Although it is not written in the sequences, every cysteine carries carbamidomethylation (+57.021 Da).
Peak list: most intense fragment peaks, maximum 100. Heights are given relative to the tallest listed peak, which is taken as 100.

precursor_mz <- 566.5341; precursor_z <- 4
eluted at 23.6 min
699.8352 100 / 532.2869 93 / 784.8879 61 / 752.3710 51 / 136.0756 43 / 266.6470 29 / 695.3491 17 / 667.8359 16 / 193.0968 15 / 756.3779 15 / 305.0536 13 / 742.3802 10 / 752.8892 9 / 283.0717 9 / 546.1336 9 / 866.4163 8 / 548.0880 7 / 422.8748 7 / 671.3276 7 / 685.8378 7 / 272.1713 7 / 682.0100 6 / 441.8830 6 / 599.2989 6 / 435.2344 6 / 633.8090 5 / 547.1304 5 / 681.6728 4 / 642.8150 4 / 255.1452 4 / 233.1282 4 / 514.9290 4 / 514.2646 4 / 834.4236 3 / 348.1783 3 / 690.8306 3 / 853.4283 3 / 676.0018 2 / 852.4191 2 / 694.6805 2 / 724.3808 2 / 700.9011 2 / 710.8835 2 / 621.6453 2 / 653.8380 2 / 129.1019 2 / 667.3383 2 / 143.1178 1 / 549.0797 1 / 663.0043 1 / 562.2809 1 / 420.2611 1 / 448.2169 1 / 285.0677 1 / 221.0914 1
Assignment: R(me2)GNM(ox)PQR(me2)GGGGGSGGIGYPYPR
Estimated confidence: speculative, 35%
Lower-ranked matches: none
Peak identities: 136.0756: Y immonium | 193.0968: internal GY-28 | 221.0914: internal GY | 255.1452: y(2)-17 | 266.6470: y(4)^2 | 272.1713: y(2) | 348.1783: y(5)^2 | 435.2344: y(3) | 532.2869: y(4) | 562.2809: y(11)^2 | 599.2989: b(12)^2 | 633.8090: b(13)-18^2 | 642.8150: b(13)^2 | 671.3276: b(14)^2 | 690.8306: b(15)-18^2 | 695.3491: y(5) | 699.8352: b(15)^2 | 752.3710: y(6) | 756.3779: b(16)^2 | 784.8879: b(17)^2 | 866.4163: b(18)^2

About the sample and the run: Protein digestion was performed with trypsin. The measurements used Orbitrap Fusion Lumos as the mass spectrometer and HCD for fragmentation.